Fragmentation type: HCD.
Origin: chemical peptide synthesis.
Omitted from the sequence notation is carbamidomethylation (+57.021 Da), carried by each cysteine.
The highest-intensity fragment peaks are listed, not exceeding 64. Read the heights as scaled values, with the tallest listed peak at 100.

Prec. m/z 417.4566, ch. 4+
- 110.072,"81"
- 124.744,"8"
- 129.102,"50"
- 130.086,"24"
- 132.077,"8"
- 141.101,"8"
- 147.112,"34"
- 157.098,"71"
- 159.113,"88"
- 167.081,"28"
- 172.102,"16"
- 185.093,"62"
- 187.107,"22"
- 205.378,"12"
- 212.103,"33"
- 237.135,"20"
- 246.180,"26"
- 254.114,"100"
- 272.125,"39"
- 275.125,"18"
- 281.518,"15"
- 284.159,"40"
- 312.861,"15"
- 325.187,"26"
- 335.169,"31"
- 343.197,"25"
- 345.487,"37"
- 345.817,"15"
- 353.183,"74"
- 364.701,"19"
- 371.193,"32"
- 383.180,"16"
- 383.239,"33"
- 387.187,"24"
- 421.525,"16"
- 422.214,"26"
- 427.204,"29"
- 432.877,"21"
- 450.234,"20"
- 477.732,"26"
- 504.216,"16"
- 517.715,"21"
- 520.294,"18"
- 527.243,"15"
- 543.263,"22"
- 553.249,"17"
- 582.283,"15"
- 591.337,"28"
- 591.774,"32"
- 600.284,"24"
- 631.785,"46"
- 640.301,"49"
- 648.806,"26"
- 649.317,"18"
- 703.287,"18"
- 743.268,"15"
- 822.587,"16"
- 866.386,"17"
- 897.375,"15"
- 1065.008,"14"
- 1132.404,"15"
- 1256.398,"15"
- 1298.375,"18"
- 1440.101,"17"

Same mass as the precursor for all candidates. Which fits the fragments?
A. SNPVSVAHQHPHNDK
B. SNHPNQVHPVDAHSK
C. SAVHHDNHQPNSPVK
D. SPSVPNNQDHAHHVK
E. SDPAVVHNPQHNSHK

(D)

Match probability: 99%
Peak identities: 147.112: y1+ +K, 246.180: y2+ +V, 383.239: y3+ +H, 520.294: y4+ +H, 591.337: y5+ +A, 364.701: y6++ +H, 422.214: y7++ +D, 543.263: y9++ +NQ, 600.284: y10++ +N, 648.806: y11++ +P, 432.877: y11+++, 185.093: b2+ +SP, 272.125: b3+ +S, 371.193: b4+ +V, 582.283: b6+ +PN, 129.102: y1-H2O+, 130.086: y1-NH3+, 477.732: y8-NH3++, 591.774: y10-NH3++, 640.301: y11-NH3++, 167.081: b2-H2O+, 254.114: b3-H2O+, 353.183: b4-H2O+, 450.234: b5-H2O+, 157.098: a2+, 343.197: a4+, 159.113: SV-CO internal, 187.107: SV internal, 212.103: PN internal, 237.135: HV internal, 275.125: HH internal, 284.159: PSV internal, 110.072: imm H